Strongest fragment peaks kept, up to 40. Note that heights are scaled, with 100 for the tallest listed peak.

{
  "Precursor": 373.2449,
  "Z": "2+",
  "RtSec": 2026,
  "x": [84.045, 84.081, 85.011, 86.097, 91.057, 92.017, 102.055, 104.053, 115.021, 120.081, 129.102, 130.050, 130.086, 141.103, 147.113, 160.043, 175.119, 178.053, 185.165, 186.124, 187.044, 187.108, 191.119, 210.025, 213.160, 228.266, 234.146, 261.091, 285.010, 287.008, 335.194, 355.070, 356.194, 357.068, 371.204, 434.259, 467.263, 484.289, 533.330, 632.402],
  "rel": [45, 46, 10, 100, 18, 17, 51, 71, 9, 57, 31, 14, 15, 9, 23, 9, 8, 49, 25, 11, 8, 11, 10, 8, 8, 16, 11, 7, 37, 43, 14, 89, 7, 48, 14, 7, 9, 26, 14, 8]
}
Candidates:
1) IVVVTSK [99%]
Formula: C34H64N8O10
Theoretical neutral mass: 744.4745 Da
Matched intensity: 30%
Backbone bonds with an ion: 6 of 6
Measured neutral mass: 744.475 Da
Residues the ladder does not order: none
Identified fragments: Imm-K-NH3 (84.081) | Imm-L/I (86.097) | y1-H2O+ (129.102) | y1-NH3+ (130.086) | y1+ (147.113) | a2+ (185.165) | b2+ (213.160) | y2+ (234.146) | y3+ (335.194) | y4+ (434.259) | y5+ (533.330) | y6+ (632.402)

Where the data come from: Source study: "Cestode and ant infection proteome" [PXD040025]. Species of origin: Temnothorax nylanderi. The digestion used trypsin. Recorded with HCD fragmentation (instrument: Q Exactive HF).